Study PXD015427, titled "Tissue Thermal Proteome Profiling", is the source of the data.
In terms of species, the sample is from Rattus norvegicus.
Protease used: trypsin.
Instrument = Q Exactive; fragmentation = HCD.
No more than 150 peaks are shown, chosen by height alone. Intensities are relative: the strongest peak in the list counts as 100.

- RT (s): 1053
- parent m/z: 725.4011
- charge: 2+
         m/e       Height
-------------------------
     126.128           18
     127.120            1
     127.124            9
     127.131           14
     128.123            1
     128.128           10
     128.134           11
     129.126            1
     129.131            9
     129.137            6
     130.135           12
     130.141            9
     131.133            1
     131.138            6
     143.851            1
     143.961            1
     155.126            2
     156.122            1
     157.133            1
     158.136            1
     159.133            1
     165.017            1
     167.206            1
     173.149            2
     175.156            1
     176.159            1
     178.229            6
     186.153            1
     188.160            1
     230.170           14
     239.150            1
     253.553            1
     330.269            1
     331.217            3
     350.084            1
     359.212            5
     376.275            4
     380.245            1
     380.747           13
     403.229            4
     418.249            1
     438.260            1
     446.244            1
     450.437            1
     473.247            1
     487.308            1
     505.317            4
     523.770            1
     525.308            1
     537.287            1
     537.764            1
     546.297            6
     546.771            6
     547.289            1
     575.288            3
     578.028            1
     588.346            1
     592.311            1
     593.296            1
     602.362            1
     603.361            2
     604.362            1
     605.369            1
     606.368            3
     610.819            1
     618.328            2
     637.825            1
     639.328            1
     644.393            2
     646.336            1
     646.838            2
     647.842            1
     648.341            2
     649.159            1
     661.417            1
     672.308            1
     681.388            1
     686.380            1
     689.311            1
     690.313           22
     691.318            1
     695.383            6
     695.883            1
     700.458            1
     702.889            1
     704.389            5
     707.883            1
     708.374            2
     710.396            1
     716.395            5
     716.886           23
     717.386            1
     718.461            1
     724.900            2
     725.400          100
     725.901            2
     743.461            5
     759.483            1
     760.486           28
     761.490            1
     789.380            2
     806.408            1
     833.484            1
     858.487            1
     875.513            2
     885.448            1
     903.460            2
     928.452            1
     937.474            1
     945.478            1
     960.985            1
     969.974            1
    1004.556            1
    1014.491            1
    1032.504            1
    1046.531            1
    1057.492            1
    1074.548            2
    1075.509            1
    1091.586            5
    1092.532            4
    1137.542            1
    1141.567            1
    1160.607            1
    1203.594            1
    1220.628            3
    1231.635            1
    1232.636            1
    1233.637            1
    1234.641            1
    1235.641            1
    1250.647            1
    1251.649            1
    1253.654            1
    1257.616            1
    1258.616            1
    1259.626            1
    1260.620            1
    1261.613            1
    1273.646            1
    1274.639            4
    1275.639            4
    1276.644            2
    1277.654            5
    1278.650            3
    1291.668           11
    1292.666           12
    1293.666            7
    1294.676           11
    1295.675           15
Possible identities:
1. (+229.16)-ESEDVREK(+229.16) (almost certain, 99%)
Chemical formula: C55[13C]8H106N14[15N]2O22; Theoretical neutral mass: 1448.7877 Da; Mass error: -0.0 ppm; Matched intensity: 69%; Bonds covered: 7 of 7; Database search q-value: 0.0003; Protein: A-kinase anchor protein 12 (Akap12, Q5QD51); Location: 93-100; Species: Rattus norvegicus; Order not shown by the fragments: none
Peak labels: 725.400 prec++, 760.486 y4, 716.886 prec-NH3++, 690.313 b4, 126.128 reporter ion, 230.170 whole tag, 127.131 reporter ion, 380.747 y4++, 130.135 reporter ion, 128.134 reporter ion, 128.128 reporter ion, 129.131 reporter ion, 130.141 reporter ion, 127.124 reporter ion, 129.137 reporter ion, 131.138 reporter ion, 546.297 y7++, 743.461 y4-NH3, 359.212 b1, 1091.586 y7, 716.395 prec-H2O++, 505.317 y2, 376.275 y1, 331.217 a1, 575.288 b3, 725.901 prec++ 13C, 789.380 b5, 875.513 y5, 644.393 y3-NH3, 858.487 y5-NH3, 945.478 b6, 446.244 b2, 928.452 b6-NH3, 547.289 a3, 661.417 y3, 537.764 b7++, 473.247 b6++, 1057.492 b7-NH3, 418.249 a2, 438.260 y5++, 761.490 y4 13C, 487.308 y2-H2O, 691.318 b4 13C, 128.123 reporter ion, 127.120 reporter ion, 672.308 b4-H2O, 1004.556 y6, 717.386 prec-NH3++ 13C, 129.126 reporter ion, 537.287 y7-H2O++, 131.133 reporter ion